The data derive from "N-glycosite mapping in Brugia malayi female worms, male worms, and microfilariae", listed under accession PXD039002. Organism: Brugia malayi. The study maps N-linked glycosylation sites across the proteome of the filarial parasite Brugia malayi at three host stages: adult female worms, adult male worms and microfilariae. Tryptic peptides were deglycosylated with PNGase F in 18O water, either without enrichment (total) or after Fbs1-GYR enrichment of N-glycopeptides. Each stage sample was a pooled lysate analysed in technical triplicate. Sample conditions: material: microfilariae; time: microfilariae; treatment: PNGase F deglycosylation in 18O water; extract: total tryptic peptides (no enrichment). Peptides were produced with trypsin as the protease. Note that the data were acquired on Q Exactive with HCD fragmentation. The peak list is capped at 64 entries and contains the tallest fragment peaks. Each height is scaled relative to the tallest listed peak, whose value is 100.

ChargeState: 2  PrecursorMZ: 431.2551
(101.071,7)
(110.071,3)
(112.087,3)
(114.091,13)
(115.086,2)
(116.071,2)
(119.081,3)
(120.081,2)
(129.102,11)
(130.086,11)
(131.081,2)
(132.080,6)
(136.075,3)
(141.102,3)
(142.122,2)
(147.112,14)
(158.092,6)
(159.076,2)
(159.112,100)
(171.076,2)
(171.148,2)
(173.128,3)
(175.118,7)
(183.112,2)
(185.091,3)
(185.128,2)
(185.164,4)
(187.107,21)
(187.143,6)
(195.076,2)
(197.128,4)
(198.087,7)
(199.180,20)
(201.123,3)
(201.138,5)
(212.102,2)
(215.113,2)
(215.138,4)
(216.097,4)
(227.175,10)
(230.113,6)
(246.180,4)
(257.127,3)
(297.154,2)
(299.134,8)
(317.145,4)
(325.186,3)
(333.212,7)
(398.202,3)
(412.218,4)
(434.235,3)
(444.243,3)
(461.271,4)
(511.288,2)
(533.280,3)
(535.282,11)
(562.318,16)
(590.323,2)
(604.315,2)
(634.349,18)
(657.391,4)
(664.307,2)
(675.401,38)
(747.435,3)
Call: SVLTQSVK (99%)
Modified residues: none | Chemical formula: C37H68N10O13 | Calculated monoisotopic mass: 860.4967 Da | Precursor error: -1.3 ppm | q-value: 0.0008 | Species: Brugia malayi | Measured neutral mass: 860.496 Da | Cleavage: one end was not made by the enzyme
Fragment ions:
mz,ion
101.071,Imm-Q
129.102,y1-H2O+
130.086,y1-NH3+
147.112,y1+
159.112,a2+
187.107,b2+
187.143,internal LT-CO
197.128,internal LT-H2O
198.087,internal QS-H2O
212.102,internal TQ-H2O
215.138,internal LT
216.097,internal QS
230.113,internal TQ
246.180,y2+
299.134,internal TQS-H2O
317.145,internal TQS
333.212,y3+
444.243,y4-NH3+
461.271,y4+
511.288,b5-H2O+
562.318,y5+
657.391,y6-H2O+
675.401,y6+